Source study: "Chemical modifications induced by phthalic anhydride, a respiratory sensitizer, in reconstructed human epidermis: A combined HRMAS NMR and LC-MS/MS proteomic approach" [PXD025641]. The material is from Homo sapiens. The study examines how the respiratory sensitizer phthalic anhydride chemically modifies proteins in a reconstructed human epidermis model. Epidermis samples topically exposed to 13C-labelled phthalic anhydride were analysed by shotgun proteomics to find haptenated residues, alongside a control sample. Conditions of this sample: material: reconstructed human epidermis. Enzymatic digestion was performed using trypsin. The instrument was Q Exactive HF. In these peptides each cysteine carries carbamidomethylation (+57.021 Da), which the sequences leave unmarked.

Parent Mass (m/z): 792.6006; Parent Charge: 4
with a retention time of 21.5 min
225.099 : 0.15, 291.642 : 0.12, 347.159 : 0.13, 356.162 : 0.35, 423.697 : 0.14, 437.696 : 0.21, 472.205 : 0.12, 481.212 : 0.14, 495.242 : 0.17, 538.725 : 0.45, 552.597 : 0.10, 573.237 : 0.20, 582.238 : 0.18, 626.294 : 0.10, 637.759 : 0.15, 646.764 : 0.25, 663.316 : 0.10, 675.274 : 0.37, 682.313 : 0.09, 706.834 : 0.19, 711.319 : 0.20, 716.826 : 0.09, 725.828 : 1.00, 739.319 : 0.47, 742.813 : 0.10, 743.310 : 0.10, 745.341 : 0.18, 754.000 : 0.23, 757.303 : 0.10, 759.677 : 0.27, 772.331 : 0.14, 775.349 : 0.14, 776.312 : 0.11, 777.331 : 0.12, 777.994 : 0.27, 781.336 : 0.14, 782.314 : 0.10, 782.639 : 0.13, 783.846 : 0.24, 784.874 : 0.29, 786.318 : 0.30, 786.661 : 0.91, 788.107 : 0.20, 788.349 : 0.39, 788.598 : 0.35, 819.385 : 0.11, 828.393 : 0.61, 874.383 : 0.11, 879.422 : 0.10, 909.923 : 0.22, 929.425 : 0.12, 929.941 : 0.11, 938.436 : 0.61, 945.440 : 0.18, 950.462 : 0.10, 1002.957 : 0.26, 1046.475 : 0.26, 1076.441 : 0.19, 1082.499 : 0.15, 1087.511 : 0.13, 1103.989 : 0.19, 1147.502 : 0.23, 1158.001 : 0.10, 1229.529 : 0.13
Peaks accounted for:
ion	m/z
internal HS	225.099
b6(2+)	291.642
b7-18(2+)	347.159
b7(2+)	356.162
b8(2+)	437.696
b9-18(2+)	472.205
b9(2+)	481.212
b5	495.242
b10(2+)	538.725
y16(3+)	552.597
b11-18(2+)	573.237
b11(2+)	582.238
b12-18(2+)	637.759
b12(2+)	646.764
y12(2+)	663.316
b13(2+)	675.274
y13(2+)	706.834
b7	711.319
y28(4+)	739.319
y15(2+)	784.874
p-17(4+)	788.349
p-17(4+)+i	788.598
y16-18(2+)	819.385
y16(2+)	828.393
b8	874.383
y17(2+)	909.923
y18-18(2+)	929.425
y18(2+)	938.436
y9	950.462
y19(2+)	1002.957
y20(2+)	1046.475
b10	1076.441
y10	1087.511
y21(2+)	1103.989
y22(2+)	1147.502
Proposed sequence: RGSGHSEYSDSEGYSGVSHTHSGHTHGQAR
Estimated probability: 99%
Close rivals: nothing close
Modifications: none | Formula: C128H187N47O49 | Monoisotopic mass: 3166.3586 Da | Cleavages seen: 16 of 29 | From protein: Filaggrin-2 (FLG2, Q5D862) | Taxon: Homo sapiens